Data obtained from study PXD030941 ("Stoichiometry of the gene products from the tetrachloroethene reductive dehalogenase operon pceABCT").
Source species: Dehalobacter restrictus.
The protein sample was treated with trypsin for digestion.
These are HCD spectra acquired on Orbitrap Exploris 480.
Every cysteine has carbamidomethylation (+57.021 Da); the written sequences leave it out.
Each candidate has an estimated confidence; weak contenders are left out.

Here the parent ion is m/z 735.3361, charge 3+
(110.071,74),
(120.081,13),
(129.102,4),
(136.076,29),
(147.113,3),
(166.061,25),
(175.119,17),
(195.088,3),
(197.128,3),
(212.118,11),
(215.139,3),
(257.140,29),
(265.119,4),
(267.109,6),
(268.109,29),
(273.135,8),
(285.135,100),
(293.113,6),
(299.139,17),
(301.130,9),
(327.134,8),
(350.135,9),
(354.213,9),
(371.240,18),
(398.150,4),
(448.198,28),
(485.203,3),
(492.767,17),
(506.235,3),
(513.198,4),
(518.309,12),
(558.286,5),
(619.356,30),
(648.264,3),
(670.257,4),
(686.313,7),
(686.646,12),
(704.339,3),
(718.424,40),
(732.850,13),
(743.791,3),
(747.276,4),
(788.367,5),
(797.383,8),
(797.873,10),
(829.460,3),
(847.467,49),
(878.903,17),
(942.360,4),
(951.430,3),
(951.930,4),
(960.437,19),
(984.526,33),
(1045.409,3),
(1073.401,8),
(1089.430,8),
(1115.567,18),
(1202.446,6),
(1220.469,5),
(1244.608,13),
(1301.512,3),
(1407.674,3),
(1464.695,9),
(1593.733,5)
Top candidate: FHYYEGYEMHEVTFPVR
Confidence in the match: high, 99%
Next best: none
Molecular formula: C104H138N24O28S
Monoisotopic mass: 2202.9833 Da
Matched intensity: 85%
Backbone bonds with an ion: 15 of 16
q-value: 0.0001
Protein match: Purine nucleoside phosphorylase (GQ588_07020, A0A857DGG7)
Residues: 86-102
Neutral mass: 2202.986 Da
Peak labels: 175.119 [y1], 371.240 [y3], 518.309 [y4], 619.356 [y5], 718.424 [y6], 847.467 [y7], 984.526 [y8], 492.767 [y8^2], 1115.567 [y9], 558.286 [y9^2], 1244.608 [y10], 1407.674 [y11], 704.339 [y11^2], 1464.695 [y12], 732.850 [y12^2], 1593.733 [y13], 878.903 [y14^2], 960.437 [y15^2], 686.313 [y16^3], 285.135 [b2], 448.198 [b3], 1089.430 [b8], 1220.469 [b9], 743.791 [b11^2], 354.213 [y3-NH3], 829.460 [y7-H2O], 788.367 [y13-H2O^2], 951.430 [y15-H2O^2], 951.930 [y15-NH3^2], 670.257 [b10-H2O^2], 257.140 [a2], 197.128 [int. PV], 265.119 [int. YE-CO], 267.109 [int. HE], 273.135 [int. HY-CO], 293.113 [int. YE], 299.139 [int. YY-CO], 301.130 [int. HY], 327.134 [int. YY], 350.135 [int. YEG], 398.150 [int. EMH], 513.198 [int. YYEG], 110.071 [imm(H)], 120.081 [imm(F)], 136.076 [imm(Y)], 686.646 [y16^3 M+1]